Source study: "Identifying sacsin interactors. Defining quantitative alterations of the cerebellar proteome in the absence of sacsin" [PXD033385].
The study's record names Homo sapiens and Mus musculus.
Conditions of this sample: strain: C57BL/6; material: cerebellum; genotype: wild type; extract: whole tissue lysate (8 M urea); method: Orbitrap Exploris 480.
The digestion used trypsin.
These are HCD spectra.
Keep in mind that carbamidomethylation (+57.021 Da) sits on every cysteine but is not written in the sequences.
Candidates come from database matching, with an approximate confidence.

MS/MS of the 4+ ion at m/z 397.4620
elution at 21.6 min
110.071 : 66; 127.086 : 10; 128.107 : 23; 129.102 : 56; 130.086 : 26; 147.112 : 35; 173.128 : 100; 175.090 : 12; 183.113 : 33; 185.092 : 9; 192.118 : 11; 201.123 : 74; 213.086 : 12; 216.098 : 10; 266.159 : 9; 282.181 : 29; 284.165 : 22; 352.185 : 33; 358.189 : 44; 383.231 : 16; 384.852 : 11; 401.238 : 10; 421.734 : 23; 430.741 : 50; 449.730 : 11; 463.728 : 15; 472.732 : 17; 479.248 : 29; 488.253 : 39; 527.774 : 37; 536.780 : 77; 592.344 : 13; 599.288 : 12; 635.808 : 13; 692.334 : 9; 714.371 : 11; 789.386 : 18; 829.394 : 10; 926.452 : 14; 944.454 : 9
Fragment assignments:
y1 +K: 147.112
y7++: 430.741
y8++ +D: 488.253
y9++ +P: 536.780
y9+++: 358.189
b2 +VT: 201.123
b4 +VT: 401.238
y1-H2O: 129.102
y1-NH3: 130.086
y2-H2O: 266.159
y7-H2O++: 421.734
y8-H2O++: 479.248
y9-H2O++: 527.774
y11-NH3++: 635.808
b2-H2O: 183.113
b3-H2O: 282.181
b4-H2O: 383.231
a2: 173.128
internal PD-CO: 185.092
internal PD: 213.086
internal TN: 216.098
H immonium: 110.071
Candidates, best first:
  VTVTNPDTGRYVHK - highly likely
Molecular formula: C69H111N21O22
Precursor error: -1.5 ppm
Intensity explained: 75%
Cleavages seen: 6 of 13
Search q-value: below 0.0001
Stretches of unproven order: V1-T2, V3-T4, T8-H13